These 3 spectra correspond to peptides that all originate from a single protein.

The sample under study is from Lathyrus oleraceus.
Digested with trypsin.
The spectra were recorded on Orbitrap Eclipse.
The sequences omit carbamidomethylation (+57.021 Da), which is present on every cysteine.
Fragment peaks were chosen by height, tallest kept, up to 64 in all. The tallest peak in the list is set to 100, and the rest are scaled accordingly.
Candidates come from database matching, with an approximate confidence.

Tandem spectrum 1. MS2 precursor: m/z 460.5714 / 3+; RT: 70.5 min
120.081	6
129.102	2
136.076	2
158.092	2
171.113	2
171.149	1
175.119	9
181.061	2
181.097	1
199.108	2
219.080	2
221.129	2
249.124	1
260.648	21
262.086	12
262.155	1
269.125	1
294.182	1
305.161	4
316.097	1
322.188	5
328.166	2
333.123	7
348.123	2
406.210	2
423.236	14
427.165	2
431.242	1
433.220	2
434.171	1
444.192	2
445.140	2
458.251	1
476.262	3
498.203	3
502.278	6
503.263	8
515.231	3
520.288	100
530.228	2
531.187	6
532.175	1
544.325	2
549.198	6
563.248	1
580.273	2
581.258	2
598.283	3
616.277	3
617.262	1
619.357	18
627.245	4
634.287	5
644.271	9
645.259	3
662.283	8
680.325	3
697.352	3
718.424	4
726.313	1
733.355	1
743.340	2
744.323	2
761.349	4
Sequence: NM(+15.99)AESLVVPTFR (99%)
Labelled peaks: {"y1 +R": 175.119, "y2 +F": 322.188, "y3 +T": 423.236, "y4 +P": 520.288, "y4++": 260.648, "y5 +V": 619.357, "y6 +V": 718.424, "b2 +NM(+15.99)": 262.086, "b3 +A": 333.123, "b5 +ES": 549.198, "b6 +L": 662.283, "b7 +V": 761.349, "y1-NH3": 158.092, "y2-NH3": 305.161, "y3-NH3": 406.210, "y4-H2O": 502.278, "y4-NH3": 503.263, "b3-CH4SO": 269.125, "b3-NH3": 316.097, "b4-NH3": 445.140, "b5-H2O": 531.187, "b5-NH3": 532.175, "b6-CH4SO": 598.283, "b6-H2O": 644.271, "b6-NH3": 645.259, "b7-CH4SO": 697.352, "b7-H2O": 743.340, "b7-NH3": 744.323, "a6": 634.287, "a7": 733.355, "internal PT-CO": 171.113, "internal PT-H2O": 181.097, "internal PT": 199.108, "internal M(+15.99)A": 219.080, "internal TF-CO": 221.129, "internal TF": 249.124, "internal M(+15.99)AE": 348.123, "immonium F": 120.081}

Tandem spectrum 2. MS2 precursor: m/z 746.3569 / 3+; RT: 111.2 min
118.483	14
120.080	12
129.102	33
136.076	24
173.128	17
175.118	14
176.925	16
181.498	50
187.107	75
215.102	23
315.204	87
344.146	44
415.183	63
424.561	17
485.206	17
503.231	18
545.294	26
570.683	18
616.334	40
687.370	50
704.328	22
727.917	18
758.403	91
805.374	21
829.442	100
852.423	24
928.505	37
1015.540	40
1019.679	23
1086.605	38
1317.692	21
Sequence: DVEAFAASEGSSASVAAAATEPAK (99%)
Labelled peaks: {"y3 +PAK": 315.204, "y5 +TE": 545.294, "y6 +A": 616.334, "y7 +A": 687.370, "y8 +A": 758.403, "y9 +A": 829.442, "y10 +V": 928.505, "y11 +S": 1015.540, "b2 +DV": 215.102, "b3 +E": 344.146, "b4 +A": 415.183, "b7 +FAA": 704.328, "y1-H2O": 129.102, "a2": 187.107, "immonium F": 120.080}

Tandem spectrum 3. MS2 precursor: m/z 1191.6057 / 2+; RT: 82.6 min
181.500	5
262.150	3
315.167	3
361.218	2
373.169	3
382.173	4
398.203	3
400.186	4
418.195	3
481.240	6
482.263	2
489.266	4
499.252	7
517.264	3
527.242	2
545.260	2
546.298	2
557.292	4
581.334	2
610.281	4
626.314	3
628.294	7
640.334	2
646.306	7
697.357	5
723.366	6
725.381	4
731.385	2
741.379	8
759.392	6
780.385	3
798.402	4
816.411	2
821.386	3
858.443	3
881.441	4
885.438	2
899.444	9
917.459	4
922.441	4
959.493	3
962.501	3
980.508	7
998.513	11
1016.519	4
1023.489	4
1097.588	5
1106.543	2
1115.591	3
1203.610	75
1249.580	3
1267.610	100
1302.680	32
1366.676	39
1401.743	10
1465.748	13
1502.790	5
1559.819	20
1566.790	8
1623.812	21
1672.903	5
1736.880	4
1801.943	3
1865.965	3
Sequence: TTASGVELGTVVPFTTM(+15.99)QNAVSR (99%)
Labelled peaks: {"y2 +SR": 262.150, "y3 +V": 361.218, "y5 +NA": 546.298, "y7 +M(+15.99)Q": 821.386, "y8 +T": 922.441, "y9 +T": 1023.489, "y11 +PF": 1267.610, "y12 +V": 1366.676, "y13 +V": 1465.748, "y14 +T": 1566.790, "y15 +G": 1623.812, "y16 +L": 1736.880, "y17 +E": 1865.965, "b5": 418.195, "b6 +V": 517.264, "b7 +E": 646.306, "b8 +L": 759.392, "b9 +G": 816.411, "b10 +T": 917.459, "b11 +V": 1016.519, "b12 +V": 1115.591, "y8-CH4SO": 858.443, "y9-CH4SO": 959.493, "y11-CH4SO": 1203.610, "y11-H2O": 1249.580, "y12-CH4SO": 1302.680, "y13-CH4SO": 1401.743, "y14-CH4SO": 1502.790, "y15-CH4SO": 1559.819, "y16-CH4SO": 1672.903, "y17-CH4SO": 1801.943, "b5-H2O": 400.186, "b6-H2O": 499.252, "b7-H2O": 628.294, "b8-H2O": 741.379, "b9-H2O": 798.402, "b10-H2O": 899.444, "b11-H2O": 998.513, "b12-H2O": 1097.588, "a6": 489.266, "internal ASGV": 315.167, "internal SGVE": 373.169}

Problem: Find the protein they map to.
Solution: Dihydrolipoamide acetyltransferase component of pyruvate dehydrogenase complex (KIW84_065047, A0A9D5A927, Pisum sativum).

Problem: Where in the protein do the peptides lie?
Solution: DVEAFAASEGSSASVAAAATEPAK (213-236), TTASGVELGTVVPFTTMQNAVSR (237-259), NMAESLVVPTFR (260-271).

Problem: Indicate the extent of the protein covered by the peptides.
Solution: 13% of the protein: 59 of 466 residues.